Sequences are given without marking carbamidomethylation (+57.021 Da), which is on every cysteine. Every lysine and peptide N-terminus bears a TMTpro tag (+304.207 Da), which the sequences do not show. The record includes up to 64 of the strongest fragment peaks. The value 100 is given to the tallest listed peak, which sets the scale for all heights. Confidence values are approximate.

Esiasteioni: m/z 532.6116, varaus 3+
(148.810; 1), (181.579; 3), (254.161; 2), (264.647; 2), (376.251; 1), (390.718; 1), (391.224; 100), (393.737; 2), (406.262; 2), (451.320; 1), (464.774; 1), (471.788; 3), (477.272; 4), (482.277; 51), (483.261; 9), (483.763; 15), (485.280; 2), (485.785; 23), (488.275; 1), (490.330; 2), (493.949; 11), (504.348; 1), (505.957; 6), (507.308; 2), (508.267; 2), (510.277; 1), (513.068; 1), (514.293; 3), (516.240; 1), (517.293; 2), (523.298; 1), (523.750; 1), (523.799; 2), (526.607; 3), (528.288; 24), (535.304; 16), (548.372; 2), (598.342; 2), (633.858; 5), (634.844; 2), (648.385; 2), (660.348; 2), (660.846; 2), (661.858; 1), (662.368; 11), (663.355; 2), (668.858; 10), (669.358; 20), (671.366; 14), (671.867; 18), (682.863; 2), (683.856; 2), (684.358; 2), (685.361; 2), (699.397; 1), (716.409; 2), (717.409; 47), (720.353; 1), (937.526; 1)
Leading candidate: TELS[Phospho]PRPGAAGR
Probability: 99%
Formula: C58[13C]7H112N19[15N]2O23P; Mass error: -1.5 ppm; Matched intensity: 65%; Bond coverage: 5 of 11; Protein: Translation initiation factor eIF2B subunit delta (Eif2b4, Q61749); Location: 18-29; Organism: Mus musculus; Precursor neutral mass: 1594.813 Da; Residues the ladder does not order: P5-R6, P7-R12
Marked peaks: 254.161 [int(PR)]; 264.647 [y6^2+]; 391.224 [y8^2+]; 406.262 [b1]; 482.277 [y10-H3PO4^2+]; 485.785 [b6-H3PO4^2+]; 507.308 [a2]; 517.293 [b2-H2O]; 526.607 [parent-H2O^3+]; 528.288 [y6]; 535.304 [b2]; 598.342 [b9-H3PO4^2+]; 633.858 [b10-H3PO4^2+]; 648.385 [b3]; 662.368 [b11-H3PO4^2+]; 717.409 [b4-H3PO4]

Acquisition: The sample analysed here came from Mus musculus. Cells lysed in urea buffer, reduced, alkylated, digested with LysC and trypsin, TMTpro 16-plex labelled and pooled. Phosphopeptides enriched by sequential metal oxide affinity chromatography (SMOAC), basic reversed-phase fractionated, analysed on an Orbitrap Eclipse with HCD MS2 or SPS MS3. Enzymatic digestion was performed using trypsin. Acquisition details: instrument Orbitrap Eclipse, fragmentation CID.